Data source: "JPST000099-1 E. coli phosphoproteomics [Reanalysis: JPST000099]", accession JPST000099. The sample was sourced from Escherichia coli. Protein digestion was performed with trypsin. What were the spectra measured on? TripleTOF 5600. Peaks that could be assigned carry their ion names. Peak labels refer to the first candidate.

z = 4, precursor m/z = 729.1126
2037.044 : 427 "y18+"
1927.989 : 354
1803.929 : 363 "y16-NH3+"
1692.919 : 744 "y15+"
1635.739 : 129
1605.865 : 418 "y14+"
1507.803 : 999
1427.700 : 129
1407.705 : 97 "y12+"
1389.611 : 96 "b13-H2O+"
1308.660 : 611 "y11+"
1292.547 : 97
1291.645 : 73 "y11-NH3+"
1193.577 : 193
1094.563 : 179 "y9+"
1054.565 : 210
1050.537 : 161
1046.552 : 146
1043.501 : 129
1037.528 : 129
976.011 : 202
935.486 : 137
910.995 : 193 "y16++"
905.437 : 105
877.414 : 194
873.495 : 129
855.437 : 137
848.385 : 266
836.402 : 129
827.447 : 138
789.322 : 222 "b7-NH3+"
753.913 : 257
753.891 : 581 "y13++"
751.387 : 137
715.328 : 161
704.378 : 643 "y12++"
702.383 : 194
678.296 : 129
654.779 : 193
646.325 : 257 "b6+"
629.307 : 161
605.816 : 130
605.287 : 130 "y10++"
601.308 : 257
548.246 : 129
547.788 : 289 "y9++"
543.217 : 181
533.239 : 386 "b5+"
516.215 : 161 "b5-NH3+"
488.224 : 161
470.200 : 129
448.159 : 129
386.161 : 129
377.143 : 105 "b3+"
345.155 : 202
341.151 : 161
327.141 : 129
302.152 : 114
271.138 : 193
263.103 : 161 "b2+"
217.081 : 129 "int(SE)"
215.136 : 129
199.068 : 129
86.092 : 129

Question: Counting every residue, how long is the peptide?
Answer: 26 residues.

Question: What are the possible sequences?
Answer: FDNGVIC(cam)ASEQSVVVVDSVYDAVRER
Conf.: very strong
Not ruled out: none